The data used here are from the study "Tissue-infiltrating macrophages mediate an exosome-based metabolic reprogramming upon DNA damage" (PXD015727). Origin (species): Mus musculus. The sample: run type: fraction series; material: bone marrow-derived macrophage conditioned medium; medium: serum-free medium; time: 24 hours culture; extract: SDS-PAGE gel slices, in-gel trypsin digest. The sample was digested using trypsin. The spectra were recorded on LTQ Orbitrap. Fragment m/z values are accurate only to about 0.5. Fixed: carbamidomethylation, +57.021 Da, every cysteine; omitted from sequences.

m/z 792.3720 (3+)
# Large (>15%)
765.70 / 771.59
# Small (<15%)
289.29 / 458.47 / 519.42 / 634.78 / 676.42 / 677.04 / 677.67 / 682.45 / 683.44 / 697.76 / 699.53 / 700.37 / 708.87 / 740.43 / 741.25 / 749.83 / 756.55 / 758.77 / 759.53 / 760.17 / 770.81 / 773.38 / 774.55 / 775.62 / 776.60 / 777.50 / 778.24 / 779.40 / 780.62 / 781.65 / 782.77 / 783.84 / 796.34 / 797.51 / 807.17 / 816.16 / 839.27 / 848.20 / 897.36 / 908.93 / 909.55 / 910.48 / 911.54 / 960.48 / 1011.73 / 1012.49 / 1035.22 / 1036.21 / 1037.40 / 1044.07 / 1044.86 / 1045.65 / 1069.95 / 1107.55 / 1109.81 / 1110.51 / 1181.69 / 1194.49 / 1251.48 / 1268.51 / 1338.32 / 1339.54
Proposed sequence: GVEAARDNM(+15.99)FSGSKINYTENR, secure, 99%
PTMs: oxidation on M9; Calculated mass: 2374.0972 Da; Share of listed intensity explained: 17%; Backbone bonds with an ion: 4 of 20; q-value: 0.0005
What each peak is:
mz,ion
289.29,y2
697.76,y18+++
699.53,b7
700.37,b7 iso1
779.40,y6-NH3
781.65,b15-H2O++
909.55,y7
910.48,y7 iso1
1035.22,b19-H2O++
1044.07,b19++